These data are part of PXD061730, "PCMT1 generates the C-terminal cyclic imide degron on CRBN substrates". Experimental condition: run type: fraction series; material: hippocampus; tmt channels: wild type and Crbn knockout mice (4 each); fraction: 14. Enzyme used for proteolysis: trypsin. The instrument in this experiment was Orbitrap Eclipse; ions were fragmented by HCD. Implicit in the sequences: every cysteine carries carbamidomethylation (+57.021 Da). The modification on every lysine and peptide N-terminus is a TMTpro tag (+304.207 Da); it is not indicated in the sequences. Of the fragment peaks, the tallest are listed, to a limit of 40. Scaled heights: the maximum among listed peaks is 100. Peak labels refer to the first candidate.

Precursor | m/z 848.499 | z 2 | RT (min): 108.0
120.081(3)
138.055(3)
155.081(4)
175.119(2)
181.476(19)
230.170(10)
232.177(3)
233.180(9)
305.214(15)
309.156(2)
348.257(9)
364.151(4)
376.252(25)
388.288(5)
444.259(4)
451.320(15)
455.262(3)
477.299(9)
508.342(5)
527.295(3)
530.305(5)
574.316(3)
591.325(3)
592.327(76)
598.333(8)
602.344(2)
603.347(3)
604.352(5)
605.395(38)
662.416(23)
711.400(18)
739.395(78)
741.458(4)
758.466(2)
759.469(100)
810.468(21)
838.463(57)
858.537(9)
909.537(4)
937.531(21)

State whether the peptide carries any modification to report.
The answer is no.

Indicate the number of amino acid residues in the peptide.
Its length is 11 residues.

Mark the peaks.
y5	759.469
b4	739.395
b3	592.327
b5	838.463
y3	605.395
b1	376.252
y4	662.416
b6	937.531
a5	810.468
a4	711.400
y1	451.320
tag ion	305.214
a1	348.257
y6	858.537
b2	477.299
y2	508.342
TDF internal	364.151
a6	909.537
PG internal	155.081
imm(F)	120.081
b3-H2O	574.316
PGPG internal	309.156

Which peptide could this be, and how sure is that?
ATDFVVPGPGK, 0.99

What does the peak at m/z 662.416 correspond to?
m/z 662.416 is labelled y4, which refers to the last 4 residues (GPGK), charge 1+.

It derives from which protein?
Isocitrate dehydrogenase [NADP] cytoplasmic (IDH1, O75874, Homo sapiens), residues 141 to 151; number of other genes with the same peptide: 1.

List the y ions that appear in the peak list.
y1, y2, y3, y4, y5 and y6.